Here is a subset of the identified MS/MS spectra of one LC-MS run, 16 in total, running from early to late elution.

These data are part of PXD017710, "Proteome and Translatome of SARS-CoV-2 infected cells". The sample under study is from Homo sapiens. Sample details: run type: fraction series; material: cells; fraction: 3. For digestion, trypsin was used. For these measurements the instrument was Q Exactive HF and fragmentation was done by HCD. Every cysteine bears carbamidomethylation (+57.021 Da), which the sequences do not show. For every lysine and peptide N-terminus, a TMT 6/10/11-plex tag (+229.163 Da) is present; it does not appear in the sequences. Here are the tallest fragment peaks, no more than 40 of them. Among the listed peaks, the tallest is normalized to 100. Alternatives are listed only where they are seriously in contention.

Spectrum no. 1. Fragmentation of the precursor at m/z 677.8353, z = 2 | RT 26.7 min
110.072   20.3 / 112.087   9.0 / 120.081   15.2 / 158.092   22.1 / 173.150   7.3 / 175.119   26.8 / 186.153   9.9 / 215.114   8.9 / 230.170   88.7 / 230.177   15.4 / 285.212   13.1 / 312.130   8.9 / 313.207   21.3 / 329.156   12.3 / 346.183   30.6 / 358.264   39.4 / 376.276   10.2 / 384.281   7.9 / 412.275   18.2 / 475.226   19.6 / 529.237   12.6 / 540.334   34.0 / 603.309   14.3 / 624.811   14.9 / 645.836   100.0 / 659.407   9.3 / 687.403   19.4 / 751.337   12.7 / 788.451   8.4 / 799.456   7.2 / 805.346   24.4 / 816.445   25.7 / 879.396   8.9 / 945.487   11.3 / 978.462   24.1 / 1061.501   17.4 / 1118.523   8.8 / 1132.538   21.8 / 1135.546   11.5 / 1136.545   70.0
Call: M[Oxidation]VQFEENGR
Estimated confidence: 99%
Taxon: Homo sapiens; Neutral mass: 1353.656 Da
Fragment assignments:
- 112.087: imm. R-NH3
- 120.081: imm. F
- 158.092: y1-NH3
- 175.119: y1
- 215.114: y2-NH3
- 230.170: intact tag
- 329.156: y3-NH3
- 346.183: y3
- 412.275: b2-CH4SO
- 475.226: y4
- 540.334: b3-CH4SO
- 645.836: p-CH4SO++
- 687.403: b4-CH4SO
- 751.337: y6
- 816.445: b5-CH4SO
- 879.396: y7
- 945.487: b6-CH4SO
- 978.462: y8

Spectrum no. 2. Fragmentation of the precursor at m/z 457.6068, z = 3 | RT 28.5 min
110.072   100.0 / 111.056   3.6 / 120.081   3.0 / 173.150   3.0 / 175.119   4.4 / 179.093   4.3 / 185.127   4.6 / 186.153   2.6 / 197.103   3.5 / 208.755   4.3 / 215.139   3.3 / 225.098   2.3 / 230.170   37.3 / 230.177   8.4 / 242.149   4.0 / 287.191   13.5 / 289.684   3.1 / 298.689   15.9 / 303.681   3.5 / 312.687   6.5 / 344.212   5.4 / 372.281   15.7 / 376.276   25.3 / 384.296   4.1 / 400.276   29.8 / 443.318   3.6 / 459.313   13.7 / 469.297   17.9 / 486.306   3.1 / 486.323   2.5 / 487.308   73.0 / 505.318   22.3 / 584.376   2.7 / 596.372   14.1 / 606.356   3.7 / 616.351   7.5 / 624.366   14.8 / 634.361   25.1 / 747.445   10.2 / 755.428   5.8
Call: GISHLEEK
Estimated confidence: 99%
Taxon: Homo sapiens; Neutral mass: 1369.799 Da
Fragment assignments:
- 110.072: imm. H
- 197.103: internal-SH-CO
- 225.098: internal-SH
- 230.170: intact tag
- 287.191: b1
- 303.681: b4-H2O++
- 312.687: b4++
- 372.281: a2
- 376.276: y1
- 400.276: b2
- 459.313: a3
- 469.297: b3-H2O
- 487.308: b3
- 505.318: y2
- 596.372: a4
- 606.356: b4-H2O
- 616.351: y3-H2O
- 624.366: b4
- 634.361: y3
- 747.445: y4

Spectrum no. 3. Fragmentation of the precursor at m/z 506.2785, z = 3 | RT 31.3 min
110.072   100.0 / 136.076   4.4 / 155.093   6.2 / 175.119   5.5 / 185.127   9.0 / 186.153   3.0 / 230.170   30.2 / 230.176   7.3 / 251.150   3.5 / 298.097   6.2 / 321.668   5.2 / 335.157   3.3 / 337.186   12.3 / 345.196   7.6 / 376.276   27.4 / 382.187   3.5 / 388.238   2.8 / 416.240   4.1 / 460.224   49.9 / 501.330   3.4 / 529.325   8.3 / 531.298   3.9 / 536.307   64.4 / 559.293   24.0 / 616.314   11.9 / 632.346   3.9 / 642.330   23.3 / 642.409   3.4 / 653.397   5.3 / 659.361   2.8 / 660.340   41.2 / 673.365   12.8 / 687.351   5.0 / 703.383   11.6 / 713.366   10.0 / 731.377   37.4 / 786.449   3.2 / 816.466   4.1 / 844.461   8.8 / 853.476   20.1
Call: DDVTALHCK
Estimated confidence: 99%
Taxon: Homo sapiens; Neutral mass: 1515.814 Da
Fragment assignments:
- 110.072: imm. H
- 185.127: internal-AL
- 230.170: intact tag
- 251.150: internal-LH
- 298.097: internal-HC
- 337.186: y3++
- 345.196: b1
- 376.276: y1
- 460.224: b2
- 531.298: a3
- 536.307: y2
- 559.293: b3
- 632.346: a4
- 642.330: b4-H2O
- 660.340: b4
- 673.365: y3
- 703.383: a5
- 713.366: b5-H2O
- 731.377: b5
- 786.449: y4
- 816.466: a6
- 844.461: b6

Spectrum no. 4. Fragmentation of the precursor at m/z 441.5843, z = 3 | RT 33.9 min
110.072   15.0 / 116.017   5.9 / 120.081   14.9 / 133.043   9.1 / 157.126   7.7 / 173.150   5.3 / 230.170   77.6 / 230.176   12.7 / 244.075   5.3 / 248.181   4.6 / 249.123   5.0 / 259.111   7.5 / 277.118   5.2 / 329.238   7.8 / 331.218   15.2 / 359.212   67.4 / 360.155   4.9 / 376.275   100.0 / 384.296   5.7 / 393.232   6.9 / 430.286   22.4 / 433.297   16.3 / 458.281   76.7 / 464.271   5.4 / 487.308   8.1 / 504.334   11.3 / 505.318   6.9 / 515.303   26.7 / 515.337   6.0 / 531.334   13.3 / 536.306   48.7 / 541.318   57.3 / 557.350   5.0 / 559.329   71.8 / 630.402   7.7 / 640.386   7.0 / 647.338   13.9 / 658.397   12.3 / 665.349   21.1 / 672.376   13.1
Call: EVTVECK
Estimated confidence: 99%
Taxon: Homo sapiens; Neutral mass: 1321.731 Da
Fragment assignments:
- 133.043: imm. C(cam)
- 230.170: intact tag
- 331.218: a1
- 359.212: b1
- 376.275: y1
- 430.286: a2
- 458.281: b2
- 531.334: a3
- 536.306: y2
- 541.318: b3-H2O
- 559.329: b3
- 630.402: a4
- 640.386: b4-H2O
- 647.338: y3-H2O
- 658.397: b4
- 665.349: y3

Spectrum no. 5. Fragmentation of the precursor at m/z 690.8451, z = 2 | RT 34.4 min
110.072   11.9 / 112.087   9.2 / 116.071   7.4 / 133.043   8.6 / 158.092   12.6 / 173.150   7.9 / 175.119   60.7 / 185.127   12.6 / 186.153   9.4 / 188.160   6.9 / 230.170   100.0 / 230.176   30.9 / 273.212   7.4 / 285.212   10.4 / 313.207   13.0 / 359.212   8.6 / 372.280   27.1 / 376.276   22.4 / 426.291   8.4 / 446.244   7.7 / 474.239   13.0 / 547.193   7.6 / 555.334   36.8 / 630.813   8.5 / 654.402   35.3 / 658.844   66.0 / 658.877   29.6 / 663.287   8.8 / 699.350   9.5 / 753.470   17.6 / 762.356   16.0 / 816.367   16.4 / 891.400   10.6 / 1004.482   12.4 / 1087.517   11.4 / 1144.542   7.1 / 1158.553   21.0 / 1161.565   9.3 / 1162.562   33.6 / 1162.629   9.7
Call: M[Oxidation]IEVVCNDR
Estimated confidence: 99%
Taxon: Homo sapiens; Neutral mass: 1379.676 Da
Fragment assignments:
- 112.087: imm. R-NH3
- 133.043: imm. C(cam)
- 158.092: y1-NH3
- 175.119: y1
- 230.170: intact tag
- 426.291: b2-CH4SO
- 547.193: y4-NH3
- 555.334: b3-CH4SO
- 654.402: b4-CH4SO
- 658.844: p-CH4SO++
- 663.287: y5
- 753.470: b5-CH4SO
- 762.356: y6
- 891.400: y7
- 1004.482: y8

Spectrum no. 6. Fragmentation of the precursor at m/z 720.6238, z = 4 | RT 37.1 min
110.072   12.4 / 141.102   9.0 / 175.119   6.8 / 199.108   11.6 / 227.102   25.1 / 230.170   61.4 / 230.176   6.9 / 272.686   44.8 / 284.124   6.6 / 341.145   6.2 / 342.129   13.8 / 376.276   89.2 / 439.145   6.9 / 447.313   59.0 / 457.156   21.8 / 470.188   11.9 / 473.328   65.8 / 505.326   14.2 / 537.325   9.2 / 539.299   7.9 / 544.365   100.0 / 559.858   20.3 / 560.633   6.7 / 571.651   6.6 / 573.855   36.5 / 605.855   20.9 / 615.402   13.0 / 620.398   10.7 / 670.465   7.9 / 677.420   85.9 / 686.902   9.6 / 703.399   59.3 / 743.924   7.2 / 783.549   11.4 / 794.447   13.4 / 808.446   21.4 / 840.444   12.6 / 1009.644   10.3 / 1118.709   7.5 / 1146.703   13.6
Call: M[Oxidation]KLPEHPEGGEPEDDEAPAK
Estimated confidence: 90%
Taxon: Homo sapiens; Neutral mass: 2878.466 Da
Fragment assignments:
- 110.072: imm. H
- 230.170: intact tag
- 272.686: y3++
- 284.124: internal-PEG
- 341.145: internal-PEGG
- 342.129: internal-PED
- 376.276: y1
- 447.313: y2
- 457.156: internal-PEDD
- 470.188: internal-PEGGE
- 537.325: b5++
- 544.365: y3
- 560.633: b11+++
- 605.855: b6++
- 615.402: y4
- 670.465: b2-CH4SO
- 783.549: b3-CH4SO
- 840.444: b11++
- 1009.644: b5-CH4SO
- 1146.703: b6-CH4SO

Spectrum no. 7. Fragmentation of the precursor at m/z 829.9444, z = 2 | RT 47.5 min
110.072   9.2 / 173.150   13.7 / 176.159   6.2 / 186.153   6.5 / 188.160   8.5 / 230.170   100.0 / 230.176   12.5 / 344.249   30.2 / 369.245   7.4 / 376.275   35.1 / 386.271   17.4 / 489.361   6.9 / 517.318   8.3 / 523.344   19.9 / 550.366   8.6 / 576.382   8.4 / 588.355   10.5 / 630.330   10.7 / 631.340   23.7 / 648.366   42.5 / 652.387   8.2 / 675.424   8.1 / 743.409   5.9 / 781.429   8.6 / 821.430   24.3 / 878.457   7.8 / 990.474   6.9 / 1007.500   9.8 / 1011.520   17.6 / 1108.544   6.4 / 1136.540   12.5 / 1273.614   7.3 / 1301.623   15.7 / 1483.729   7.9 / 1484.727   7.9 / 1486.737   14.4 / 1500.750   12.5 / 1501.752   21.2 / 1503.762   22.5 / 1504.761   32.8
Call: RFDTEEEFK
Estimated confidence: 99%
Taxon: Homo sapiens; Neutral mass: 1657.874 Da
Fragment assignments:
- 230.170: intact tag
- 376.275: y1
- 386.271: b1
- 523.344: y2
- 631.340: b3-NH3
- 648.366: b3
- 652.387: y3
- 781.429: y4
- 821.430: p-NH3++
- 878.457: b5
- 990.474: b6-NH3
- 1007.500: b6
- 1011.520: y6
- 1108.544: y7-H2O
- 1136.540: b7
- 1273.614: y8

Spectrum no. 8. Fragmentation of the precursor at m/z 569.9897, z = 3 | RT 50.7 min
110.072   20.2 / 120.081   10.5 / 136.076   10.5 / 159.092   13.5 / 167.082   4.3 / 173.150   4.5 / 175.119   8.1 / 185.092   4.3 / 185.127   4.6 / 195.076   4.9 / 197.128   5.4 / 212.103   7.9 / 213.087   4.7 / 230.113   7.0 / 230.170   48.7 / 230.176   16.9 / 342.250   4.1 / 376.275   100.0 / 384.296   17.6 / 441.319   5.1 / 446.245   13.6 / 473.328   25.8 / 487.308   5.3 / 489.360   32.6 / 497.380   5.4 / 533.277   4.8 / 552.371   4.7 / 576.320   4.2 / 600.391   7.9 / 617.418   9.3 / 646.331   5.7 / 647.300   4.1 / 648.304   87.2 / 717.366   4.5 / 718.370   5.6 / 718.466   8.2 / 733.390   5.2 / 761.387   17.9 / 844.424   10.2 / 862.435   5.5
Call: TDSDLTQTQLK
Estimated confidence: 99%
Taxon: Homo sapiens; Neutral mass: 1706.947 Da
Fragment assignments:
- 212.103: internal-TQ-H2O
- 230.113: internal-TQ
- 230.170: intact tag
- 376.275: y1
- 446.245: b2
- 489.360: y2
- 533.277: b3
- 600.391: y3-NH3
- 617.418: y3
- 648.304: b4
- 718.466: y4
- 733.390: a5
- 761.387: b5
- 844.424: b6-H2O
- 862.435: b6

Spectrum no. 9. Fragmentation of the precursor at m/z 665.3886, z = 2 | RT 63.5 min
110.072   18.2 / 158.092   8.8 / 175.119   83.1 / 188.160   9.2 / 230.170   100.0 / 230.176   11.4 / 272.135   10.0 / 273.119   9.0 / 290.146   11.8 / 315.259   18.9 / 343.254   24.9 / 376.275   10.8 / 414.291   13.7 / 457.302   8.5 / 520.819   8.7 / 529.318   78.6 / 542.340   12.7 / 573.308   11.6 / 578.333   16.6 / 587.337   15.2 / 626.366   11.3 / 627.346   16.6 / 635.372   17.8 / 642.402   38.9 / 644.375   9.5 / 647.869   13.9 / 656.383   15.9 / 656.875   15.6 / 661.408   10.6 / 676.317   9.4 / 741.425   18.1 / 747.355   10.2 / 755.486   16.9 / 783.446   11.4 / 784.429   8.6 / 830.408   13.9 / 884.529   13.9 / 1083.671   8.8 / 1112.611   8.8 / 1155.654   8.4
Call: LADLIERDR
Estimated confidence: 99%
Neutral mass: 1328.763 Da
Fragment assignments:
- 158.092: y1-NH3
- 175.119: y1
- 230.170: intact tag
- 272.135: y2-H2O
- 273.119: y2-NH3
- 290.146: y2
- 315.259: a1
- 343.254: b1
- 414.291: b2
- 520.819: b7++
- 529.318: b3
- 578.333: b8++
- 642.402: b4
- 656.383: p-H2O++
- 656.875: p-NH3++
- 755.486: b5
- 783.446: y6-H2O
- 784.429: y6-NH3
- 884.529: b6
- 1155.654: b8

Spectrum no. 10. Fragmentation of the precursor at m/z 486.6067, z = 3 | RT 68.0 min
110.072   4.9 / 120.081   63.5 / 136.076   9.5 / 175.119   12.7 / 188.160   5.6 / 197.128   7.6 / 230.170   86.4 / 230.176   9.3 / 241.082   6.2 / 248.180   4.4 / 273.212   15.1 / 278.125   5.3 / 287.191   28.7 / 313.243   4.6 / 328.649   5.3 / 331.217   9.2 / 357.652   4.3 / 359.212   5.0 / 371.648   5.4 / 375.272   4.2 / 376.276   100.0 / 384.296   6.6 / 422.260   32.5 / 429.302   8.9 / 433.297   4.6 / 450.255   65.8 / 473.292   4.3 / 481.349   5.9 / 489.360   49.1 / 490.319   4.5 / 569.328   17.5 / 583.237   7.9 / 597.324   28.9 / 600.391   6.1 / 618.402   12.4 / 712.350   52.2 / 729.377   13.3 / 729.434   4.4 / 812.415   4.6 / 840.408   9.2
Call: GYFDQELK
Estimated confidence: 99%
Taxon: Homo sapiens; Neutral mass: 1456.798 Da
Fragment assignments:
- 120.081: imm. F
- 136.076: imm. Y
- 230.170: intact tag
- 287.191: b1
- 376.276: y1
- 422.260: a2
- 450.255: b2
- 489.360: y2
- 569.328: a3
- 597.324: b3
- 600.391: y3-H2O
- 618.402: y3
- 712.350: b4
- 729.434: y4-NH3
- 812.415: a5
- 840.408: b5

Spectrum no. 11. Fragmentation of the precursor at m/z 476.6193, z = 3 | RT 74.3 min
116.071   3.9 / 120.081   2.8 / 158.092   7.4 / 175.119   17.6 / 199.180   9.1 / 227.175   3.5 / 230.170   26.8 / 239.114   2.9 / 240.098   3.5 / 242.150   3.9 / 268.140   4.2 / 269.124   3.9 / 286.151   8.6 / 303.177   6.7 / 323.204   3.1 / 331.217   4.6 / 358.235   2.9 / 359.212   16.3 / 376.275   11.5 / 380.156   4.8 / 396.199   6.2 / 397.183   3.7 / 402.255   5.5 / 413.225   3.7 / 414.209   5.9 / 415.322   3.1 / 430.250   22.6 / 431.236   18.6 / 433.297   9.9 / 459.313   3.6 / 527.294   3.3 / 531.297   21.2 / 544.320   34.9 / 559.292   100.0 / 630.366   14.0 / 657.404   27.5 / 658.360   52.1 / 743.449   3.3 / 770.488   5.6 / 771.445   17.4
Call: EAEVLLLQQR
Estimated confidence: 99%
Taxon: Homo sapiens; Neutral mass: 1426.836 Da
Fragment assignments:
- 158.092: y1-NH3
- 175.119: y1
- 199.180: internal-LL-CO
- 227.175: internal-LL
- 230.170: intact tag
- 242.150: internal-LQ
- 286.151: y2-NH3
- 303.177: y2
- 331.217: a1
- 359.212: b1
- 402.255: a2
- 413.225: y3-H2O
- 414.209: y3-NH3
- 430.250: b2
- 431.236: y3
- 527.294: y4-NH3
- 531.297: a3
- 544.320: y4
- 559.292: b3
- 630.366: a4
- 657.404: y5
- 658.360: b4
- 743.449: a5
- 770.488: y6
- 771.445: b5

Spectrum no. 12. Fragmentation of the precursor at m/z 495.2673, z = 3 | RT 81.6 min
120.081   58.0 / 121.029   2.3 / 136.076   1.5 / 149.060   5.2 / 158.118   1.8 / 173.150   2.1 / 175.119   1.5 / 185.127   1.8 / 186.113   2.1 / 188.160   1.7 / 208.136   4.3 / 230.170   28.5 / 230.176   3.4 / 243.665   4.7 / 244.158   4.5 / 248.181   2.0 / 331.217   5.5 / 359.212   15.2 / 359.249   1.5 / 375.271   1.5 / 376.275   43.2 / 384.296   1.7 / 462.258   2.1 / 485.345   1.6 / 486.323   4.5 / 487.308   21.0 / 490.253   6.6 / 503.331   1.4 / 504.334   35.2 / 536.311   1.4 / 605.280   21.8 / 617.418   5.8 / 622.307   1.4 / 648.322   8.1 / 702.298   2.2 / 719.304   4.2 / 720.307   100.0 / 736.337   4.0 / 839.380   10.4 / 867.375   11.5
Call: EMDDFLQK
Estimated confidence: 99%
Taxon: Homo sapiens; Neutral mass: 1482.780 Da
Fragment assignments:
- 120.081: imm. F
- 230.170: intact tag
- 244.158: y2-NH3++
- 331.217: a1
- 359.212: b1
- 359.249: y1-NH3
- 376.275: y1
- 462.258: a2
- 486.323: y2-H2O
- 487.308: y2-NH3
- 490.253: b2
- 504.334: y2
- 605.280: b3
- 617.418: y3
- 702.298: b4-H2O
- 720.307: b4
- 839.380: a5
- 867.375: b5

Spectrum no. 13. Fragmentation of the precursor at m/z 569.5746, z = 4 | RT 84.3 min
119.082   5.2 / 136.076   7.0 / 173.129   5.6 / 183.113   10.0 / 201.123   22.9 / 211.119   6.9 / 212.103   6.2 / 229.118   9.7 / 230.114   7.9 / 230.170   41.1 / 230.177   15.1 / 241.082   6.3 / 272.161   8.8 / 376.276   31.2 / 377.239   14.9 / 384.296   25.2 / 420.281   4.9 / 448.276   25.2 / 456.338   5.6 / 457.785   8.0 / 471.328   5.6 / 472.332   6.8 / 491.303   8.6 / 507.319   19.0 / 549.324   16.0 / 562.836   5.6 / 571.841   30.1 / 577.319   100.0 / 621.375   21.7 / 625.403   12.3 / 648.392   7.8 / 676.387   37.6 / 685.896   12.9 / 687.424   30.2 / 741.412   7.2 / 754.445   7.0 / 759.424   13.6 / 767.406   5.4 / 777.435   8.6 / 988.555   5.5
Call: FAEVTQEVEVARPVDK
Estimated confidence: 99%
Taxon: Homo sapiens; Neutral mass: 2274.269 Da
Fragment assignments:
- 173.129: internal-VT-CO
- 183.113: internal-VT-H2O
- 201.123: internal-VT
- 212.103: internal-TQ-H2O
- 229.118: internal-EV
- 230.114: internal-TQ
- 230.170: intact tag
- 376.276: y1
- 377.239: b1
- 420.281: a2
- 448.276: b2
- 457.785: y6++
- 491.303: y2
- 507.319: y7++
- 549.324: a3
- 562.836: y8-H2O++
- 571.841: y8++
- 577.319: b3
- 621.375: y9++
- 648.392: a4
- 676.387: b4
- 685.896: y10++
- 687.424: y4
- 741.412: y11-NH3++
- 759.424: b5-H2O
- 777.435: b5

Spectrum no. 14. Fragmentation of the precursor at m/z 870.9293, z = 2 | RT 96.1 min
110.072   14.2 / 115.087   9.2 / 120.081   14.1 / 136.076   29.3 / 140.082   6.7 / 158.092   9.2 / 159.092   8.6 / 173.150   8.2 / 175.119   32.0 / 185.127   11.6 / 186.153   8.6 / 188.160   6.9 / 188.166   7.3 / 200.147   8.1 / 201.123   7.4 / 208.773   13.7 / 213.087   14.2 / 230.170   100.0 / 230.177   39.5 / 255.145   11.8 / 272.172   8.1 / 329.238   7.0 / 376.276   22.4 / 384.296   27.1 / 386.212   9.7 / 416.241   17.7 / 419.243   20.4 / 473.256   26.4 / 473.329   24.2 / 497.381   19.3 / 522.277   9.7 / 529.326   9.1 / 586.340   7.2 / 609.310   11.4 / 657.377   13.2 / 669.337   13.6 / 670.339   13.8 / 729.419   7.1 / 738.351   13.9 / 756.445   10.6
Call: YESELQMPDIMR
Estimated confidence: 90%
Taxon: Homo sapiens; Neutral mass: 1739.844 Da
Fragment assignments:
- 136.076: imm. Y
- 158.092: y1-NH3
- 175.119: y1
- 230.170: intact tag
- 419.243: y3
- 522.277: b2
- 609.310: b3
- 738.351: b4

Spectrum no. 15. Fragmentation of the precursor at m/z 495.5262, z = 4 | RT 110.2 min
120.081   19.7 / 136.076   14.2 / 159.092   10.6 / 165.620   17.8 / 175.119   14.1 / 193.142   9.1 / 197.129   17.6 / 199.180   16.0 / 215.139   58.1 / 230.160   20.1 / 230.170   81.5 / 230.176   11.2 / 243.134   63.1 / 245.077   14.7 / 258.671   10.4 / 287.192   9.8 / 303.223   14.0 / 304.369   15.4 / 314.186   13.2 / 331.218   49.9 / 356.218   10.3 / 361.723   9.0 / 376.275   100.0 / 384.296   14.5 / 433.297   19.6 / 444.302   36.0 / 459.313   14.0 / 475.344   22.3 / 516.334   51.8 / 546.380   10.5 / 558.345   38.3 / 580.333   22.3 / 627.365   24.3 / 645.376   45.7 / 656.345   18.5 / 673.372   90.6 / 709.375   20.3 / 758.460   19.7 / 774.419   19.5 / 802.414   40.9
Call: TLNDELEIIEGM[Oxidation]K
Estimated confidence: 99%
Taxon: Homo sapiens; Neutral mass: 1978.076 Da
Fragment assignments:
- 230.170: intact tag
- 303.223: a1
- 331.218: b1
- 356.218: internal-LEI
- 376.275: y1
- 444.302: b2
- 459.313: y2-CH4SO
- 516.334: y3-CH4SO
- 558.345: b3
- 580.333: y3
- 645.376: a4
- 656.345: b4-NH3
- 673.372: b4
- 709.375: y4
- 758.460: y5-CH4SO
- 774.419: a5
- 802.414: b5

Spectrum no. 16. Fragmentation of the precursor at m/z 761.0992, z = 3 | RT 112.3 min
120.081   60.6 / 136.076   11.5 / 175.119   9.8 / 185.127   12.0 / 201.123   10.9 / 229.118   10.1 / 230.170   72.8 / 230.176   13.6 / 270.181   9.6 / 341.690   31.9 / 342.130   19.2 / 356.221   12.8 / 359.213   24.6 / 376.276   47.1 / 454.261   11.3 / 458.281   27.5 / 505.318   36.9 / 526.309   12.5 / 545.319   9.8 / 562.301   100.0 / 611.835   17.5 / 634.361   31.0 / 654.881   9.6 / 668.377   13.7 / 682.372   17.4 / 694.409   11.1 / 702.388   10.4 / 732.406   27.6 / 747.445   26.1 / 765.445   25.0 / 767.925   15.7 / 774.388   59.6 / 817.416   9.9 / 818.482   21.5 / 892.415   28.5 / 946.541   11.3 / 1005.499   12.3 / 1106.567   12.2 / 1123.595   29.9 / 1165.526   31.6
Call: EVPRAPEDVIQALEEK
Estimated confidence: 99%
Taxon: Homo sapiens; Neutral mass: 2280.276 Da
Fragment assignments:
- 185.127: internal-AL
- 230.170: intact tag
- 342.130: internal-PED
- 356.221: b4++
- 359.213: b1
- 376.276: y1
- 458.281: b2
- 505.318: y2
- 562.301: b8++
- 611.835: b9++
- 634.361: y3
- 668.377: b10++
- 694.409: b4-NH3
- 732.406: b11++
- 747.445: y4
- 765.445: b5-NH3
- 767.925: b12++
- 818.482: y5
- 946.541: y6
- 1106.567: b8-NH3
- 1123.595: b8